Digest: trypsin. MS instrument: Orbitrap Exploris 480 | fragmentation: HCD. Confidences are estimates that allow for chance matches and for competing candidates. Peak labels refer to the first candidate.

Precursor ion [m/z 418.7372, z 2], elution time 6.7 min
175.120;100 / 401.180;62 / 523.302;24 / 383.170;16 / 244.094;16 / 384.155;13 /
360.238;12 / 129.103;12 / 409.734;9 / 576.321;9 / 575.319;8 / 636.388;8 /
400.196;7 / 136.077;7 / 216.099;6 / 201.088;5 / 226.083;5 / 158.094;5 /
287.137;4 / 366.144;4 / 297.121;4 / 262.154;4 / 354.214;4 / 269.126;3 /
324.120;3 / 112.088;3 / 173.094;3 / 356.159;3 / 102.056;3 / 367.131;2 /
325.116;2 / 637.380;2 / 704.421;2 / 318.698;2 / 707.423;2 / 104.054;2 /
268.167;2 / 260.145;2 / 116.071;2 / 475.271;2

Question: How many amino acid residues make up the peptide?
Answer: 7 residues.

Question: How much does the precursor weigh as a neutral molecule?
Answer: Applying (m/z − 1.00728) × 2 yields 835.460 Da.

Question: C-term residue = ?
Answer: Arginine (R)

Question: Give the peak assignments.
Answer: 102.056 a1 | 112.088 imm(R-NH3) | 136.077 imm(Y) | 158.094 y1-NH3 | 173.094 a2 | 175.120 y1 | 201.088 b2 | 262.154 y4 2+ | 318.698 y5 2+ | 354.214 y6 2+ | 360.238 y3 | 409.734 precursor-H2O 2+ | 523.302 y4 | 636.388 y5 | 707.423 y6

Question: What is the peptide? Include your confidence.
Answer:
1. EAIYGKR (prob. 0.95)